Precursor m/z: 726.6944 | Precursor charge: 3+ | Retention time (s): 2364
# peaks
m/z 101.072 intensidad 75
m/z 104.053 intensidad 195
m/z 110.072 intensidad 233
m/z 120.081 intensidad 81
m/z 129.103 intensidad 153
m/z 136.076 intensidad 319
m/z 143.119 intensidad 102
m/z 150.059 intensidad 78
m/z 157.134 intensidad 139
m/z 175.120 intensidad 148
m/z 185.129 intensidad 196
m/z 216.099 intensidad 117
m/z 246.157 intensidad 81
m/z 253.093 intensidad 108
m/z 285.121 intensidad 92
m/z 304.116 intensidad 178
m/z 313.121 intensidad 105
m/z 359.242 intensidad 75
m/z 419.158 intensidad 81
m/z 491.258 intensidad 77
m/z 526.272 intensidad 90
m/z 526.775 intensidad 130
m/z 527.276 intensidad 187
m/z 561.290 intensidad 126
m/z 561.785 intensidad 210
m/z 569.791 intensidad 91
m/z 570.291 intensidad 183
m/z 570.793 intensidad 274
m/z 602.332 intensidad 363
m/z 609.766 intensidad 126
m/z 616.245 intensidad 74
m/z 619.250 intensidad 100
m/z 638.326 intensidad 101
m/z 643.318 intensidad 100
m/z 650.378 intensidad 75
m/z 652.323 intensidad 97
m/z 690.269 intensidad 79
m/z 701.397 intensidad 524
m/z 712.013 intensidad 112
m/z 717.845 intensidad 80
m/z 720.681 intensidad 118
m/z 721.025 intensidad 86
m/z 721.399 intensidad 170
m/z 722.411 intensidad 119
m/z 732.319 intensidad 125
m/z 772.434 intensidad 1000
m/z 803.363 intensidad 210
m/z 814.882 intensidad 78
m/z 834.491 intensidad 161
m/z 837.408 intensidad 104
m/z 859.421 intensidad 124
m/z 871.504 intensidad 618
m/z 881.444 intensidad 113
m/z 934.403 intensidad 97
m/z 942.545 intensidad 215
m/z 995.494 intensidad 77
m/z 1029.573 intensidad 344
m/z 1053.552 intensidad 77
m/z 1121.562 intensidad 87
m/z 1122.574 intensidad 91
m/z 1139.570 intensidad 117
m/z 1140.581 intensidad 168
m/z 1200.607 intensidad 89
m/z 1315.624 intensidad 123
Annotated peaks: 101.072: immonium Q | 104.053: immonium M | 157.134: a2 | 175.120: y1 | 185.129: b2 | 216.099: SQ internal | 246.157: y2 | 359.242: y3 | 419.158: ASEM internal | 602.332: y5 | 701.397: y6 | 720.681: parent-18^3+ | 732.319: b7 | 772.434: y7 | 803.363: b8 | 871.504: y8 | 934.403: b9 | 942.545: y9 | 1029.573: y10
Peptide candidates:
  IASEMAEAMSQSAVAVNELAR | 99%
Calculated monoisotopic mass: 2177.0457 Da | Error: +7.2 ppm | Bonds covered: 13 of 20 | Organism: Nitratidesulfovibrio vulgaris

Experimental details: The study covers Nitratidesulfovibrio vulgaris str. Hildenborough and Methanococcus maripaludis S2. Conditions of this sample: material: whole cells; medium: CCMA medium, anaerobic, 37 °C; time: stationary phase. The protease here was trypsin. Instrument: Orbitrap Exploris 480; fragmentation: HCD.